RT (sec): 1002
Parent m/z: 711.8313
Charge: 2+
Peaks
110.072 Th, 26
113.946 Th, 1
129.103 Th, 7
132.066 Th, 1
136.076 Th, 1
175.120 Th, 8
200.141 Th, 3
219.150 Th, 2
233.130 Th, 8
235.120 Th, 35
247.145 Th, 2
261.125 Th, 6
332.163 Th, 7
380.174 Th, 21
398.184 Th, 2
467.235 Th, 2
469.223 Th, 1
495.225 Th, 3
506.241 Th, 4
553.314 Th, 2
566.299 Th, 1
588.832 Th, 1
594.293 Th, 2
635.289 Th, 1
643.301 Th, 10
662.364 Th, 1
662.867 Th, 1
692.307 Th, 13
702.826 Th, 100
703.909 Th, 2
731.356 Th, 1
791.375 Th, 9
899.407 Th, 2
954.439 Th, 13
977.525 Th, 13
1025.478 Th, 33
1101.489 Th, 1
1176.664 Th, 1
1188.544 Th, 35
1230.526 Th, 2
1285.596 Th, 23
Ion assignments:
y1 +R: 175.120
y4 +MAE: 506.241
y5 +E: 635.289
y6 +G: 692.307
y7 +V: 791.375
y8 +Y: 954.439
y9 +A: 1025.478
y10 +Y: 1188.544
y11 +P: 1285.596
y11^2+: 643.301
b2 +HP: 235.120
b3 +Y: 398.184
b4 +A: 469.223
b6 +YV: 731.356
b3-H2O: 380.174
b8-H2O: 899.407
b10-H2O: 1101.489
b11-H2O: 1230.526
parent-H2O^2+: 702.826
internal PY-CO: 233.130
internal PY: 261.125
internal PYA: 332.163
internal PYAY: 495.225
internal PYAYV: 594.293
immonium H: 110.072
immonium Y: 136.076
Proposed peptides:
- HPYAYVGEMAER - 99%
Modifications: none | Monoisotopic mass: 1421.6398 Da | Matched intensity: 90% | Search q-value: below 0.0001 | Species: Acididesulfobacillus acetoxydans | Order not fixed by the main ion series: M9-E11

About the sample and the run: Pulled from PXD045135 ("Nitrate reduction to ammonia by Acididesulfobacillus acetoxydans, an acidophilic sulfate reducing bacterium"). The sample analysed here came from Acididesulfobacillus acetoxydans. The sample: strain: DSM 29876; material: cells; medium: anoxic basal medium with glycerol and yeast extract; time: mid-exponential phase; treatment: nitrate as electron acceptor (20 mM nitrate). The proteins underwent trypsin digestion. Note that the data were acquired on Orbitrap Exploris 480 with HCD fragmentation.